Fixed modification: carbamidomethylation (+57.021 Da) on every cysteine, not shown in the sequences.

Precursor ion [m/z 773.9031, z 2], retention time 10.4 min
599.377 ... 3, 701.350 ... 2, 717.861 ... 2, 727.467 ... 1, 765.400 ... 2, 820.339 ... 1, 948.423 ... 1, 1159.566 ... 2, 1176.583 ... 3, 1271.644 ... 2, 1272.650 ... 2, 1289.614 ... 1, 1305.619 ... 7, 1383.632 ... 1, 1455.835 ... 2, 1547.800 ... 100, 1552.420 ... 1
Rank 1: LKECCEKPLLEK
Confidence in the match: probable, 90%
Modifications: only the fixed ones | Monoisotopic mass: 1545.7895 Da
Ions assigned:
599.377,y5
727.467,y6
1176.583,y9
1305.619,y10
820.339,b6
948.423,b7
1271.644,b10
1159.566,y9-NH3
765.400,precursor-NH3^2
1272.650,b10 13C

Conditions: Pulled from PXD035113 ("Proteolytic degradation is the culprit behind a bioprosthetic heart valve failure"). The sample originates from Homo sapiens. Proteolysis: trypsin. Instrument: maXis.